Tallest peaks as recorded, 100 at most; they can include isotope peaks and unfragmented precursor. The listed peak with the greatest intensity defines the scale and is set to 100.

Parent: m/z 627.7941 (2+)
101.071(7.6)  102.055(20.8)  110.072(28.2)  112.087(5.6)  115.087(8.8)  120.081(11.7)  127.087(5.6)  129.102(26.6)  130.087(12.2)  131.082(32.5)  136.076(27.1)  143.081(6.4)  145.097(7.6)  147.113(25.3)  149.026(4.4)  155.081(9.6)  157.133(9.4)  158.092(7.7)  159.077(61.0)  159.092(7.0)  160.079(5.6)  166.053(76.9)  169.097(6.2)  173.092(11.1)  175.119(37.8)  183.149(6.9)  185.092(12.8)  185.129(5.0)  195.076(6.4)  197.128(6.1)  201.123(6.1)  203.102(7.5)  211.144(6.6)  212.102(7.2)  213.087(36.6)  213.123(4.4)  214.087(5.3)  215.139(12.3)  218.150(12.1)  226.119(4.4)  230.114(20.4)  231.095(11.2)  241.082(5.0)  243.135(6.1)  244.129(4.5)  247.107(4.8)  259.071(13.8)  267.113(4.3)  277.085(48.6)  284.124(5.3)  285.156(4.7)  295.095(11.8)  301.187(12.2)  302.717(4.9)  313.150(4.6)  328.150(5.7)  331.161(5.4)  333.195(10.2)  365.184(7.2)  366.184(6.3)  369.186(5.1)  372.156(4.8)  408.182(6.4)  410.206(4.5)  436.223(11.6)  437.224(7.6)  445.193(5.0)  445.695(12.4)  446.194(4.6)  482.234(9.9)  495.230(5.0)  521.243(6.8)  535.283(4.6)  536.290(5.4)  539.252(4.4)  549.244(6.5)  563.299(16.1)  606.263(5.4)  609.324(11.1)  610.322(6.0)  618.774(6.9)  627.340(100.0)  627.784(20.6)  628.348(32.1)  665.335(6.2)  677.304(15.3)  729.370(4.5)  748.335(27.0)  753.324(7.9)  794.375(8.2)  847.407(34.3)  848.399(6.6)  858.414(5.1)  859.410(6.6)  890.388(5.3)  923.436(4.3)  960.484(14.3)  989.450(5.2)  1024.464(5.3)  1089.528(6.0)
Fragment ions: imm Q (101.071), imm E (102.055), imm H (110.072), a2 (115.087), b2 (143.081), y1 (166.053), a3 (230.114), y2-CH4SO (231.095), y2-H2O (277.085), y2 (295.095), y3 (408.182), a6 (521.243), b6 (549.244), b7 (677.304), b8 (748.335), b9 (847.407), y8-NH3 (923.436), b10 (960.484), b11 (1089.528)
Suggested sequence: AADGPHQAVLEM(ox) (almost certain)
Chemical formula: C52H83N15O19S
Calculated mass: 1253.5710 Da
Bond coverage: 7 of 11
Source protein: acylaminoacyl-peptidase (dpf-5, Q9TYX1)
Location: 320-331
Peptide ends: one end was not made by the enzyme
Residues whose order the peaks leave open: D3-H6

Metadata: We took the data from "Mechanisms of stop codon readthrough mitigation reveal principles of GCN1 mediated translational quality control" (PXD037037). Species listed for the study: Caenorhabditis elegans and Homo sapiens. Digest: trypsin. MS instrument: Q Exactive HF | fragmentation: HCD.